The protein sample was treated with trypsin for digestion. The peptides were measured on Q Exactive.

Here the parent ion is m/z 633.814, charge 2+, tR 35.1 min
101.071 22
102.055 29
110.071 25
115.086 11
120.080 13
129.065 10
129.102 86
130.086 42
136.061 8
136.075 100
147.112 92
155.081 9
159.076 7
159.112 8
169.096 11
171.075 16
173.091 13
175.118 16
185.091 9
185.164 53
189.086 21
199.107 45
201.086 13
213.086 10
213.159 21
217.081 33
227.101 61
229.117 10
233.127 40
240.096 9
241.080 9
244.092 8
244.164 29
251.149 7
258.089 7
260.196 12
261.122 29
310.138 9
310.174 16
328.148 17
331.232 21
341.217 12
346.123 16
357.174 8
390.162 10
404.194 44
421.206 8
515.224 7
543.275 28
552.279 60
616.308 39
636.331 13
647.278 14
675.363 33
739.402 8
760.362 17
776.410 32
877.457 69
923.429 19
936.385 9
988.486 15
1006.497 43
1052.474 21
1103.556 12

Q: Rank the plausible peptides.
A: YPETTGTADAIK - 99%

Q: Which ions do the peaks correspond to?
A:
  102.06 imm E
  129.10 y1-H2O
  130.09 y1-NH3
  136.08 imm Y
  147.11 y1
  155.08 int. TA-H2O
  159.08 int. TG
  173.09 int. TA
  199.11 int. PE-CO
  227.10 int. PE
  233.13 a2
  260.20 y2
  261.12 b2
  310.14 int. PET-H2O
  328.15 int. PET
  331.23 y3
  390.16 b3
  543.28 y11-H2O++
  552.28 y11++
  675.36 y7
  776.41 y8
  877.46 y9
  936.39 b9
  988.49 y10-H2O
  1006.50 y10
  1103.56 y11
Probable co-eluting peptide: TDEYLDQPC[Carbamidomethyl]K (2+, m/z 634.78): b2 217.08, b3 346.12, y3 404.19, y5 647.28, y6 760.36, y7 923.43